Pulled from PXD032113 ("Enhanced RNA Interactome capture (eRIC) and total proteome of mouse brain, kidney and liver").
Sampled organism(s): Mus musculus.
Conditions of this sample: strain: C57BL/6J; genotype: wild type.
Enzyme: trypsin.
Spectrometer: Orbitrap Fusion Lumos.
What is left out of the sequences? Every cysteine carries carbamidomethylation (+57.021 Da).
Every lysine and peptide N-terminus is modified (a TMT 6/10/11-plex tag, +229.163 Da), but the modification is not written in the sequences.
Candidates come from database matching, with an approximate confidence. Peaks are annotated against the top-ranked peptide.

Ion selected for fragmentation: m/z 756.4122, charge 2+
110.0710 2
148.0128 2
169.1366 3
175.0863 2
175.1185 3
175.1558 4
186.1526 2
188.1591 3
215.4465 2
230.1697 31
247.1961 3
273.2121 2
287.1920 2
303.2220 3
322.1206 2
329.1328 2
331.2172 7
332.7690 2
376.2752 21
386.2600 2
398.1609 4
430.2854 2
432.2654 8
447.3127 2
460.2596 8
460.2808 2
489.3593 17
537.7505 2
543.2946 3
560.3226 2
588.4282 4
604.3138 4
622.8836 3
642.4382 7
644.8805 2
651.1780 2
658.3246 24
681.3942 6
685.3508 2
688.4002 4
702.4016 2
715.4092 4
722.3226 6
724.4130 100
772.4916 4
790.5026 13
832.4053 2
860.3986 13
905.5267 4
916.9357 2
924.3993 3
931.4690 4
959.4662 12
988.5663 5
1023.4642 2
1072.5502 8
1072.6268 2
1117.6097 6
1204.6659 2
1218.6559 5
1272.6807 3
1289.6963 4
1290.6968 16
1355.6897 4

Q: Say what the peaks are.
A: 376.2752: y1 +K; 489.3593: y2 +L; 588.4282: y3 +V; 790.5026: y4 +W(+15.99); 905.5267: y5 +D; 331.2172: b1 +T; 460.2596: b2 +E; 722.3226: b4 +M(+15.99)D; 924.3993: b5 +W(+15.99); 1023.4642: b6 +V; 772.4916: y4-H2O; 988.5663: y6-CH4SO; 1117.6097: y7-CH4SO; 543.2946: b3-CH4SO; 658.3246: b4-CH4SO; 860.3986: b5-CH4SO; 959.4662: b6-CH4SO; 1072.5502: b7-CH4SO; 303.2220: a1; 432.2654: a2; 724.4130: precursor-CH4SO++; 230.1697: cleaved tag

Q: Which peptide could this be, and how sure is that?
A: TEM(+15.99)DW(+15.99)VLK, good, 90%

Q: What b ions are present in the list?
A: b1, b2, b4, b5 and b6.

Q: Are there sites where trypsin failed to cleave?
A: Count: 0.

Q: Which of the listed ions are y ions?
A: y1, y2, y3, y4 and y5.

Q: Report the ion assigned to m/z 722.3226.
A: The annotation at m/z 722.3226 is b4, which stands for the first 4 residues (TEMD), charge 1+.